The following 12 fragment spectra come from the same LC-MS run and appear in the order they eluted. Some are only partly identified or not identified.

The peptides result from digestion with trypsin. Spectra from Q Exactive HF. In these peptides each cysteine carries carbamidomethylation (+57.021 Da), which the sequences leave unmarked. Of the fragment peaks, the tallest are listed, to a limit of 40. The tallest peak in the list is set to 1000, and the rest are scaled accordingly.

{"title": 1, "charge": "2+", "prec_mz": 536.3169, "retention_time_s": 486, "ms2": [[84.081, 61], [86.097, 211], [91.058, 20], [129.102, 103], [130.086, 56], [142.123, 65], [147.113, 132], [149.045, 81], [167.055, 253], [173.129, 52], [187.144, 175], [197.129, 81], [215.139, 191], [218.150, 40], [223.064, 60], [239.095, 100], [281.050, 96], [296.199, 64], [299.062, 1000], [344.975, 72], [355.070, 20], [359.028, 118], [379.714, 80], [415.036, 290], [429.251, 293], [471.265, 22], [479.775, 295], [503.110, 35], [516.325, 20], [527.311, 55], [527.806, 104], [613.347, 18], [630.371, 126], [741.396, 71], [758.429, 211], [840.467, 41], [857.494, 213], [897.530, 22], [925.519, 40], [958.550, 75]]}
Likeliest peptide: LTVQNR[+14.0157]QAK
P(correct): 85%
Alternative assignments: anything else, probability 15%
Chemical formula: C45H82N16O14 | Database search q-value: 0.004 | Observed mass: 1070.619 Da
Peak annotations:
immonium K-NH3 84.081
immonium L/I 86.097
y1-H2O 129.102
y1-NH3 130.086
y1 147.113
a2 187.144
b2-H2O 197.129
b2 215.139
y2 218.150
b3-H2O 296.199
y6 2+ 379.714
y7 2+ 429.251
y8-NH3 2+ 471.265
y8 2+ 479.775
y4 516.325
precursor-H2O 2+ 527.311
precursor-NH3 2+ 527.806
y5-NH3 613.347
y5 630.371
y6-NH3 741.396
y6 758.429
y7-NH3 840.467
y7 857.494
a8 897.530
b8 925.519
y8 958.550

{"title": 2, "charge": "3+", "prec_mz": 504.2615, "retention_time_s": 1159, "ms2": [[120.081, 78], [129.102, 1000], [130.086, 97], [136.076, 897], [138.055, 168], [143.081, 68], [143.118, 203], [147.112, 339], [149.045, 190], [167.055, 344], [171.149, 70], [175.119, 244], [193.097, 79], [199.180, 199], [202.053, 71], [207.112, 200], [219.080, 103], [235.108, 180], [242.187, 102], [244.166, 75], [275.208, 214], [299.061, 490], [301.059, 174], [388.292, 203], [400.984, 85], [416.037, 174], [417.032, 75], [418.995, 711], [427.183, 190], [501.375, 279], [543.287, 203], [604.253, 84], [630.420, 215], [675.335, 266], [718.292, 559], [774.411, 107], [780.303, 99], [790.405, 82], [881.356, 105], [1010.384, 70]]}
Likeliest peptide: SMRNN[+0.9840]GGYEIIKK
P(correct): 75%
Alternative assignments: SMRN[+0.9840]NGGYEIIKK, probability 20%
Positional isomers that this scan does not fully resolve.
Observed mass: 1509.763 Da
Peak annotations (top candidate):
y1-H2O 129.102
y1-NH3 130.086
immonium Y 136.076
y1 147.112
b2 219.080
y2 275.208
y3 388.292
y4 501.375
b5 604.253
y5 630.420
b7 718.292
b8 881.356

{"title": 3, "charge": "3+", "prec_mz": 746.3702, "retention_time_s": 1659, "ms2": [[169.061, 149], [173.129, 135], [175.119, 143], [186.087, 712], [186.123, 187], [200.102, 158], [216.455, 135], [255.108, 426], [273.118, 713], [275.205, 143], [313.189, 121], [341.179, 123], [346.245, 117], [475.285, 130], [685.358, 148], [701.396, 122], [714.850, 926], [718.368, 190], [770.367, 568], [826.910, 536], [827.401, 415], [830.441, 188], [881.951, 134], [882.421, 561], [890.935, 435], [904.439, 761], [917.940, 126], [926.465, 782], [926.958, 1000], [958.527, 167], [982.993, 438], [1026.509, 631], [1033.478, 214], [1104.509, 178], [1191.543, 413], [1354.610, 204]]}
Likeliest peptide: no peptide assigned
Observed mass: 2236.089 Da

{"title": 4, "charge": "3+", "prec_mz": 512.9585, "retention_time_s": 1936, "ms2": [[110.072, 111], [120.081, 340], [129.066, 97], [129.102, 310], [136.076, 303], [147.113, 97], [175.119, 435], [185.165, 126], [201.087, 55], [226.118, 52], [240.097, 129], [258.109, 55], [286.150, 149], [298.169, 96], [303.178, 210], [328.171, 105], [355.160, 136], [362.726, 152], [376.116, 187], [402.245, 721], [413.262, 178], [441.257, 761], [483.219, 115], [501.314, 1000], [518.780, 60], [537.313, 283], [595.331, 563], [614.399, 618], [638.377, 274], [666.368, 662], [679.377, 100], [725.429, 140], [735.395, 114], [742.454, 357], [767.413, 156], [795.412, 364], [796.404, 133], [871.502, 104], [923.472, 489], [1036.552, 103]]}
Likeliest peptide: unknown
Observed mass: 1535.854 Da

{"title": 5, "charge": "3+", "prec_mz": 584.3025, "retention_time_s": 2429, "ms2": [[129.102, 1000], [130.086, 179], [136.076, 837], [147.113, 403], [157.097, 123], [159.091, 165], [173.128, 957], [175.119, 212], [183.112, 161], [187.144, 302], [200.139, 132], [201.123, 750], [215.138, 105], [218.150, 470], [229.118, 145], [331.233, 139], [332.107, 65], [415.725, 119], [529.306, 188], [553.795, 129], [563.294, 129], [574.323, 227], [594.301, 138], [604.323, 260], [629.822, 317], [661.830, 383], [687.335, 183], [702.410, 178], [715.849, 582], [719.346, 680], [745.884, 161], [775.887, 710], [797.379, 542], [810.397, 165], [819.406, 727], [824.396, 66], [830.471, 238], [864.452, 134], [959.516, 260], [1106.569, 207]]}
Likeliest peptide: none found
Observed mass: 1749.886 Da

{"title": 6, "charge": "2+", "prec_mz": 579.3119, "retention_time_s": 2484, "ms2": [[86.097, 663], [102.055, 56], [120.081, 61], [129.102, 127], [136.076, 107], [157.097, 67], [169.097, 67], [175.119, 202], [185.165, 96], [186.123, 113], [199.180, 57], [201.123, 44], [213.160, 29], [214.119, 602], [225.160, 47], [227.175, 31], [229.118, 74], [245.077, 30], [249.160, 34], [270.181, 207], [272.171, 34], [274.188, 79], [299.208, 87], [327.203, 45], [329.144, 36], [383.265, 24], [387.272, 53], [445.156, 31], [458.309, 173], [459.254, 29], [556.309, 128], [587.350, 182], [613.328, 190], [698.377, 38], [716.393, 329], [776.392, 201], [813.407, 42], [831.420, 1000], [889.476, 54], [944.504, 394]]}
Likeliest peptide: not identified
Observed mass: 1156.609 Da

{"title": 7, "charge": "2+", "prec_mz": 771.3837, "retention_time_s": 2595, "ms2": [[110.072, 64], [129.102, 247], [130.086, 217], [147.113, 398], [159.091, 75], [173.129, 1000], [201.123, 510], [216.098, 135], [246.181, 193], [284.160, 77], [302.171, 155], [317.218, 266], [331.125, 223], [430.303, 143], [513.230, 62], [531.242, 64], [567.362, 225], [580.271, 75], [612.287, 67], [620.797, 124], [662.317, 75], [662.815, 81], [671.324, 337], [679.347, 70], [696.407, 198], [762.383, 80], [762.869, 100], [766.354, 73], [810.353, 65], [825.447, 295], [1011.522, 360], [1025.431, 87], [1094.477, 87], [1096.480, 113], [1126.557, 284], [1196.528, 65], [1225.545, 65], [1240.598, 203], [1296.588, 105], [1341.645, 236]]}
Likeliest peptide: no peptide assigned
Observed mass: 1540.753 Da

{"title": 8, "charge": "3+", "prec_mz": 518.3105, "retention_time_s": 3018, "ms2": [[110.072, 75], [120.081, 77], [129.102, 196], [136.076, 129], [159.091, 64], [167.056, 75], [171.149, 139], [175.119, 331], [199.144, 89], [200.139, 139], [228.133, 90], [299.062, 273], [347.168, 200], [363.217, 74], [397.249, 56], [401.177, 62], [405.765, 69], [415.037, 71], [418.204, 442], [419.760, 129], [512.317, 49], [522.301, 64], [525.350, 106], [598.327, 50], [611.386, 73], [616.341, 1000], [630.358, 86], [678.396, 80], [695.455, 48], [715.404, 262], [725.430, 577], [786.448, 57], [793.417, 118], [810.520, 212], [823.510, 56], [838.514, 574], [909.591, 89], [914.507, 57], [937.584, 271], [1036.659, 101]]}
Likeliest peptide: unknown
Observed mass: 1551.910 Da

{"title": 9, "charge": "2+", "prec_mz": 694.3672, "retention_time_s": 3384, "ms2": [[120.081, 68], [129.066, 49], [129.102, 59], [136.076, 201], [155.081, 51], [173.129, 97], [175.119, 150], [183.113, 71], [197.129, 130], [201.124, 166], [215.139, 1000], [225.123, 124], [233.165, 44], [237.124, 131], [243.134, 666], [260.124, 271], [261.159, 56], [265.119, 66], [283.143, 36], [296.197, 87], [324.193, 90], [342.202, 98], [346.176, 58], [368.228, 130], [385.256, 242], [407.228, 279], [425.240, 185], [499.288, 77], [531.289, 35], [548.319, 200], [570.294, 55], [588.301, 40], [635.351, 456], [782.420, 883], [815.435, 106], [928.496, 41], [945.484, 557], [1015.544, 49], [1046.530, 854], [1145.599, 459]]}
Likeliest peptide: no confident match
Observed mass: 1386.720 Da

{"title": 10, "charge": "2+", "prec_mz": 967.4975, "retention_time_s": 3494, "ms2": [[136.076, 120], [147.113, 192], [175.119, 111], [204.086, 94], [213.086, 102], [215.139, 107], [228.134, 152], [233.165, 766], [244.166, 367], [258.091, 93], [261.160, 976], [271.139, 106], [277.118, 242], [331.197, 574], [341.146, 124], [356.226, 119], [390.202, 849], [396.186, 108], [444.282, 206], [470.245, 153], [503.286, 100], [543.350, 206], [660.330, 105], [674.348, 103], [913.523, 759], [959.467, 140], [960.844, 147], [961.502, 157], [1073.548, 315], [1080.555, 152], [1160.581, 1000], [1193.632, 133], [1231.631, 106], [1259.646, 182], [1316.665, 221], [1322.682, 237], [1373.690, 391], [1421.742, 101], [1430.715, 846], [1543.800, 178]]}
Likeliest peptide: LFELGGGVSCPCLVISPK via the M+1 peak
P(correct): 99%
Chemical formula: C86H141N21O25S2 | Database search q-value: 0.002 | Observed mass: 1932.980 Da (M+1 peak)
Peak annotations:
y1 147.113
int(LGG) 228.134
a2 233.165
y2 244.166
int(CP) 258.091
b2 261.160
int(GGGV) 271.139
int(FE) 277.118
y3 331.197
b3 390.202
y4 444.282
int(PCLV) 470.245
b4 503.286
y5 543.350
b7 674.348
y8 913.523
y9 1073.548
y10 1160.581
y11 1259.646
y12 1316.665
y13 1373.690
y14 1430.715
y15 1543.800

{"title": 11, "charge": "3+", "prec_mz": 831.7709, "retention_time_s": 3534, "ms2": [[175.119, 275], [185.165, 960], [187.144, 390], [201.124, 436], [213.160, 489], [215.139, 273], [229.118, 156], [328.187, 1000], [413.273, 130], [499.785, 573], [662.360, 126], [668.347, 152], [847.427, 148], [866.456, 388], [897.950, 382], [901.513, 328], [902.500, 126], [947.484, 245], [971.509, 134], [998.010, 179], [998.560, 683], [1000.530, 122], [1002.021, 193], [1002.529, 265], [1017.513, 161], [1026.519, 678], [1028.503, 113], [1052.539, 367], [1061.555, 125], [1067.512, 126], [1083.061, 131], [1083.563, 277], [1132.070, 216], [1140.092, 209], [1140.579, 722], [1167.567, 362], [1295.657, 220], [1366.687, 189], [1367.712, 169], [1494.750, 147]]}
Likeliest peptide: LVDIGTVTAQQAKDWGFSGVMLR via the M+1 peak
P(correct): 99%
Chemical formula: C111H178N30O33S | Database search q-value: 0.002 | Observed mass: 2492.291 Da (M+1 peak)
Peak annotations:
y1 175.119
a2 185.165
int(TV) 201.124
b2 213.160
int(DI) 229.118
b3 328.187
y6 662.360
y15 2+ 847.427
y8 866.456
y16 2+ 897.950
y17 2+ 947.484
y18 2+ 998.010
b10 998.560
y19-H2O 2+ 1017.513
y19 2+ 1026.519
y9 1052.539
y20 2+ 1083.061
y20 2+ iso1 1083.563
y21-NH3 2+ 1132.070
y21 2+ 1140.579
y10 1167.567
y11 1295.657
y12 1366.687
y13 1494.750

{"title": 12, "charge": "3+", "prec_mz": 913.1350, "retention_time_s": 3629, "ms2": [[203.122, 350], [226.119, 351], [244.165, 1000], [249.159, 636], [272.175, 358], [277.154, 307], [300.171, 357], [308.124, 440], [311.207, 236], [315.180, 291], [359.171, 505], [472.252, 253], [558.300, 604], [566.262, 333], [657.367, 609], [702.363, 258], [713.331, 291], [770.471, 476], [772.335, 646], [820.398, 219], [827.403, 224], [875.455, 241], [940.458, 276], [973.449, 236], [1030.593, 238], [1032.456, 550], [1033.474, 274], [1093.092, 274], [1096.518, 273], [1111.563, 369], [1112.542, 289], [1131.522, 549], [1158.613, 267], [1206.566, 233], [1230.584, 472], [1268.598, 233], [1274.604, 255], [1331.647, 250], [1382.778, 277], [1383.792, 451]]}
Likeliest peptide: RPASNMDPYVVTSM[+15.9949]IAETTLLWKP via the M+1 peak
P(correct): 85%
Alternative assignments: anything else, probability 15%
Chemical formula: C122H194N30O37S2 | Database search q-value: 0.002 | Observed mass: 2736.383 Da (M+1 peak)
Peak annotations:
y2 244.165
b10 2+ 566.262
b7 772.335
b9 1032.456
b10 1131.522
b11 1230.584
b12 1331.647